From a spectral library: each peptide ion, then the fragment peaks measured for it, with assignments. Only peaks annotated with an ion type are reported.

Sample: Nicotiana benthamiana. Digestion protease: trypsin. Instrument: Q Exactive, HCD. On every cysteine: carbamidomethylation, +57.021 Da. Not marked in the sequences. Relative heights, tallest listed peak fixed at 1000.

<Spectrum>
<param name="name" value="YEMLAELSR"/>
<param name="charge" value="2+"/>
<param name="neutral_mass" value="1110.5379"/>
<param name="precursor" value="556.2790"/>
<peak_mz>175.119 265.117 293.113 375.235 424.151 504.278 575.314 688.396 819.438 948.478</peak_mz>
<height>383 684 844 141 106 206 634 577 1000 180</height>
<ion>"y1" "a2" "b2" "y3" "b3" "y4" "y5" "y6" "y7" "y8"</ion>
</Spectrum>
Chance of being right: 99%

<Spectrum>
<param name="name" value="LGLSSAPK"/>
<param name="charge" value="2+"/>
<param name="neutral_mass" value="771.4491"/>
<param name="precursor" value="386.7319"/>
<peak_mz>171.113 226.155 240.134 244.165 258.144 315.202 402.234 489.267 602.353 641.363 659.372</peak_mz>
<height>326 130 71 851 76 111 79 405 257 86 1000</height>
<ion>"b2" "y2-H2O" "internal-GLS-H2O" "y2" "internal-GLS" "y3" "y4" "y5" "y6" "y7-H2O" "y7"</ion>
</Spectrum>
Chance of being right: 99%

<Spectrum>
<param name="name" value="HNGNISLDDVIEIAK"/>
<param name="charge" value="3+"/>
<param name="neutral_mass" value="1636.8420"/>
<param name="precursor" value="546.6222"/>
<peak_mz>200.140 201.123 218.149 252.110 303.143 316.152 331.234 423.172 457.229 460.274 536.254 573.364 605.282 623.286 672.432 710.853 787.457 902.479 966.427</peak_mz>
<height>220 500 256 269 286 233 398 1000 229 375 869 681 542 407 471 303 357 729 258</height>
<ion>"y2-H2O" "y2-NH3" "y2" "b2" "b6-H2O 2+" "internal-SLD" "y3" "b4" "internal-DVIE" "y4" "b5" "y5" "b6-H2O" "b6" "y6" "b13 2+" "y7" "y8" "b9"</ion>
</Spectrum>
Chance of being right: 99%

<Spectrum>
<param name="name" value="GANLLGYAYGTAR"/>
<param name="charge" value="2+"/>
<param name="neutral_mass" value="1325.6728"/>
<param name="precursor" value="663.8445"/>
<peak_mz>171.112 175.119 186.086 200.138 228.134 243.108 246.155 292.129 328.198 356.193 404.227 441.284 469.281 567.290 638.325 801.389 858.409 971.492 1084.584</peak_mz>
<height>41 79 34 76 53 400 27 22 141 171 53 38 33 74 149 169 1000 432 51</height>
<ion>"internal-LG" "y1" "internal-AN" "internal-NL-CO" "internal-NL" "b3" "y2" "internal-GYA" "a4" "b4" "y4" "a5" "b5" "y5" "y6" "y7" "y8" "y9" "y10"</ion>
</Spectrum>
Chance of being right: 99%